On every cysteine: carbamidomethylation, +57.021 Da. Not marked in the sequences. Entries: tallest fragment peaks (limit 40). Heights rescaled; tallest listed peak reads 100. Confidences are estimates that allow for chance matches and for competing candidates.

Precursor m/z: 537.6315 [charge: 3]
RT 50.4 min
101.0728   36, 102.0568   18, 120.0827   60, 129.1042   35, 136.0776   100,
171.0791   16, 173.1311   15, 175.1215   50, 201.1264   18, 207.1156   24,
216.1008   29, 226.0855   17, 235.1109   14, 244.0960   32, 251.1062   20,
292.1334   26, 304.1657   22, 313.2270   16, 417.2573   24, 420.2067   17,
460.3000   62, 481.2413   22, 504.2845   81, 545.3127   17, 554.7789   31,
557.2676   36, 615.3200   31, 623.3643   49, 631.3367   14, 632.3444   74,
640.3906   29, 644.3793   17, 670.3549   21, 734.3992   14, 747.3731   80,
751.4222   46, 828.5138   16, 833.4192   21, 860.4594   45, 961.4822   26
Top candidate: KALFYQLDQSLER (firm, 99%)
Modified residues: none
Formula: C73H115N19O22
Calculated mass: 1609.8464 Da
Mass error: +16.3 ppm
Explained intensity: 66%
Observed mass: 1609.873 Da
Residues whose order the peaks leave open: K1-L3, S10-L11
Annotation:
101.0728   36 <imm. Q>, 102.0568   18 <imm. E>, 120.0827   60 <imm. F>, 129.1042   35 <unknown>, 136.0776   100 <imm. Y>,
171.0791   16 <unknown>, 173.1311   15 <int. SL-CO>, 175.1215   50 <y1>, 201.1264   18 <int. SL>, 207.1156   24 <unknown>,
216.1008   29 <int. QS>, 226.0855   17 <unknown>, 235.1109   14 <unknown>, 244.0960   32 <unknown>, 251.1062   20 <unknown>,
292.1334   26 <int. YQ>, 304.1657   22 <y2>, 313.2270   16 <b3>, 417.2573   24 <unknown>, 420.2067   17 <unknown>,
460.3000   62 <b4>, 481.2413   22 <unknown>, 504.2845   81 <y4>, 545.3127   17 <unknown>, 554.7789   31 <unknown>,
557.2676   36 <unknown>, 615.3200   31 <y5-NH3>, 623.3643   49 <b5>, 631.3367   14 <unknown>, 632.3444   74 <y5>,
640.3906   29 <unknown>, 644.3793   17 <unknown>, 670.3549   21 <unknown>, 734.3992   14 <b6-NH3>, 747.3731   80 <y6>,
751.4222   46 <b6>, 828.5138   16 <unknown>, 833.4192   21 <unknown>, 860.4594   45 <y7>, 961.4822   26 <unknown>
Probably mixed in: NETSAFGAYLHMGGR, 3+, precursor 537.59. Ions: b2 244.0960, y4 420.2067, y5 557.2676, y6 670.3549, y7 833.4192, y9 961.4822

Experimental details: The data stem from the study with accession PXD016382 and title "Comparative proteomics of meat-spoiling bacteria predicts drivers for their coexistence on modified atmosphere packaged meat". Five meat-spoiling bacteria (Brochothrix thermosphacta and four lactic acid bacteria of the genera Carnobacterium and Leuconostoc) were grown in a meat simulation medium under constant aeration with air, 100% N2, 30% CO2/70% O2 or 30% CO2/70% N2. The study asks how oxygen and carbon dioxide reshape each species' proteome, using label-free quantitative proteomics of exponential-phase cells from triplicate cultures. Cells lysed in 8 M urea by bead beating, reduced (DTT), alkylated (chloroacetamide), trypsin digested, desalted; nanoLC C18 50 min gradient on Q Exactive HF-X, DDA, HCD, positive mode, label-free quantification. Sample details: material: bacterial cells; medium: meat simulation medium; time: exponential growth phase. Enzymatic digestion was performed using trypsin. Fragmentation: HCD; instrument: Q Exactive HF-X.